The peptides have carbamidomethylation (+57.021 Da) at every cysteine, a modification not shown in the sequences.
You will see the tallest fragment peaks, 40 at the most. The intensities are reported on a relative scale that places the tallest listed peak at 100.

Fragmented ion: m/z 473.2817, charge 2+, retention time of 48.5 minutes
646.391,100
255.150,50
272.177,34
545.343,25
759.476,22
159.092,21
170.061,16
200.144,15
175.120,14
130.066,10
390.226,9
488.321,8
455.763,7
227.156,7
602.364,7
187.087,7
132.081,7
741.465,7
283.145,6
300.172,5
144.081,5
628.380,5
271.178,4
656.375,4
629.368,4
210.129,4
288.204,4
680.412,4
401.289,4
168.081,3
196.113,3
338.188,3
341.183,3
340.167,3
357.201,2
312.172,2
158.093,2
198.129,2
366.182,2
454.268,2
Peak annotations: 175.12 -> y1 | 288.20 -> y2 | 401.29 -> y3 | 488.32 -> y4 | 545.34 -> y5 | 646.39 -> y6 | 759.48 -> y7 | 300.17 -> b2 | 158.09 -> y1-NH3 | 271.18 -> y2-NH3 | 628.38 -> y6-H2O | 629.37 -> y6-NH3 | 741.47 -> y7-H2O | 272.18 -> a2 | 159.09 -> imm. W
Ranking:
* WLTGSLLR [0.99]
Modified residues: none; Error: +4.7 ppm; Bond coverage: 7 of 7; Organism: Homo sapiens; Measured neutral mass: 944.549 Da; Order not fixed by the main ion series: none

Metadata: Sample: Homo sapiens. Tandem mass spectra were obtained by HCD.